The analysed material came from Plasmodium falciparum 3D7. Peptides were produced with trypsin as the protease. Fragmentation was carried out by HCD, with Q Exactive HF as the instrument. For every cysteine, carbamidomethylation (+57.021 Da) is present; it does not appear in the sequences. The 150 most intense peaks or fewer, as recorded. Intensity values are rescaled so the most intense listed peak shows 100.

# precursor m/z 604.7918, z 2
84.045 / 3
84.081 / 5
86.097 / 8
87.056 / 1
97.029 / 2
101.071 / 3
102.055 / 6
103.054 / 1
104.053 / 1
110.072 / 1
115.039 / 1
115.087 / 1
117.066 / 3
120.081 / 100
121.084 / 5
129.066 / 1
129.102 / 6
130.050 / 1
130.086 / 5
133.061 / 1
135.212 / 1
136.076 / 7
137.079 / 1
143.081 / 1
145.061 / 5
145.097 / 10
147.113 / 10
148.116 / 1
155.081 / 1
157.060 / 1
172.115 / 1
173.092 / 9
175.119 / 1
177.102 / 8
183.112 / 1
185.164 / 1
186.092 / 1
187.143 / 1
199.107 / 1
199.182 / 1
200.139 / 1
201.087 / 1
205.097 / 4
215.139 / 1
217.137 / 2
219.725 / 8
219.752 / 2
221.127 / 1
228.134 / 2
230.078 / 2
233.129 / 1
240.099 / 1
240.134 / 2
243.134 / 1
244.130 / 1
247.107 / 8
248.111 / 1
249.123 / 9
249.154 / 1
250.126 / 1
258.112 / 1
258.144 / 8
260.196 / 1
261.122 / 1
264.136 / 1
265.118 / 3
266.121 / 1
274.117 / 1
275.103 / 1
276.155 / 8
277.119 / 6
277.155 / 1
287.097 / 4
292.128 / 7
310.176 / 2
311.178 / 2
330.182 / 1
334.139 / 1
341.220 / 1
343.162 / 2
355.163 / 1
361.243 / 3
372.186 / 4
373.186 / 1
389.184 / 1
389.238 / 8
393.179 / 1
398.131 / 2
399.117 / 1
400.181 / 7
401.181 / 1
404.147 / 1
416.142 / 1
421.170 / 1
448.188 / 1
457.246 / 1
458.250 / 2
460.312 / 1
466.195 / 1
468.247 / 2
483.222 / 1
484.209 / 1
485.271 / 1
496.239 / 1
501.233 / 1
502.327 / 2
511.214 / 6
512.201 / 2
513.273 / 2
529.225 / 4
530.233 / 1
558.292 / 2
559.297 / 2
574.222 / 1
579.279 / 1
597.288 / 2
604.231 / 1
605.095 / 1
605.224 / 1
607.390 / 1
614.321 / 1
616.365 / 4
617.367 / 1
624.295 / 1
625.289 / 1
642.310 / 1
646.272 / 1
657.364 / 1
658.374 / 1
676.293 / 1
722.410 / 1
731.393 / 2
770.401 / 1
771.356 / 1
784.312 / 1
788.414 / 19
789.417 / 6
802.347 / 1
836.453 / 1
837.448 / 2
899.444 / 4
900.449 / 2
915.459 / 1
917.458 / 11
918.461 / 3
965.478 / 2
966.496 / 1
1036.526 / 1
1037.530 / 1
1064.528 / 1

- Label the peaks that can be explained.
  84.045: imm E-H2O, 84.081: imm K-NH3, 86.097: imm L/I, 87.056: imm N, 102.055: imm E, 117.066: a2, 120.081: imm F, 121.084: imm F M+1, 129.102: y1-H2O, 130.086: y1-NH3, 145.061: b2, 147.113: y1, 148.116: y1 M+1, 177.102: internal-GF-CO, 200.139: internal-NL-CO, 205.097: internal-GF, 215.139: internal-IE-CO, 228.134: internal-NL, 230.078: internal-DN, 243.134: internal-IE, 249.123: internal-FE-CO, 250.126: internal-FE-CO M+1, 258.144: y2-H2O, 264.136: a3, 274.117: b3-H2O, 276.155: y2, 277.119: internal-FE, 287.097: internal-GDN, 292.128: b3, 334.139: internal-GFE, 341.220: internal-NLI, 343.162: internal-DNL, 389.238: y3, 393.179: a4, 400.181: internal-GDNL, 401.181: internal-GDNL M+1, 416.142: internal-EGDN, 421.170: b4, 502.327: y4, 616.365: y5, 617.367: y5 M+1, 731.393: y6, 770.401: y7-H2O, 788.414: y7, 789.417: y7 M+1, 899.444: y8-H2O, 900.449: y8-H2O M+1, 917.458: y8, 918.461: y8 M+1, 1064.528: y9

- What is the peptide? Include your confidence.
  SGFEGDNLIEK [0.99]